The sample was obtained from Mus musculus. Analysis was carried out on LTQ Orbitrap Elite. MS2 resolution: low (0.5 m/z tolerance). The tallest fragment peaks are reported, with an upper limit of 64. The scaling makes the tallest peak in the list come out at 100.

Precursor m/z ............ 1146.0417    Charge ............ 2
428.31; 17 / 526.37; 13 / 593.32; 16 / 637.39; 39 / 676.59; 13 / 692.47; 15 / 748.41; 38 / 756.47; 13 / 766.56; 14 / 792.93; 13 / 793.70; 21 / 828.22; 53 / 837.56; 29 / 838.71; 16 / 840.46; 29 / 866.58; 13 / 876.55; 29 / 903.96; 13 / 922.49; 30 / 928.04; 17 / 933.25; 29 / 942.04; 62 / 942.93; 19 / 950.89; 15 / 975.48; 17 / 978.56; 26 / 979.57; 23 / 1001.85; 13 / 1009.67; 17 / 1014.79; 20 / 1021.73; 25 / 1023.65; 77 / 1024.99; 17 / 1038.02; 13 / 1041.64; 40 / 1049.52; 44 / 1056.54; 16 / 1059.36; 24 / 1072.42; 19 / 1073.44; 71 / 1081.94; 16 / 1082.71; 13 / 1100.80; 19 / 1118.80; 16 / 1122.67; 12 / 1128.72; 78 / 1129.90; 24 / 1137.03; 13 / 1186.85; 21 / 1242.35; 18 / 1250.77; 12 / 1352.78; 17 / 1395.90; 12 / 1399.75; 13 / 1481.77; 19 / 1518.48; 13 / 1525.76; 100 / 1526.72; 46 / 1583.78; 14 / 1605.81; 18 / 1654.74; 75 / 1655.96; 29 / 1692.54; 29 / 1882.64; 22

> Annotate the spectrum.
y5 = 637.39 | b6-H2O = 748.41 | y6 or b6 = 766.56 | b14²⁺ = 828.22 | a7 = 837.56 | b15²⁺ = 876.55 | b16²⁺ = 942.04 | b8 = 978.56 | b17²⁺ = 1023.65 | y8 = 1041.64 | b9 = 1049.52 | prec-H2O²⁺ = 1137.03 | b11 = 1250.77 | y13 = 1525.76 | y13 M+1 = 1526.72 | b14 = 1654.74

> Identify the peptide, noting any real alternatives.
{"RQAHLC(cam)VLASNC(cam)DEPMYVK": 0.99}

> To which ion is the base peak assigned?
The peak at m/z 1525.76 is y13: the last 13 residues (VLASNCDEPMYVK), charge 1+.

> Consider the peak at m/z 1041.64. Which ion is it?
m/z 1041.64, ion y8, the last 8 residues (CDEPMYVK), charge 1+.

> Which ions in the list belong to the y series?
y5, y8 and y13.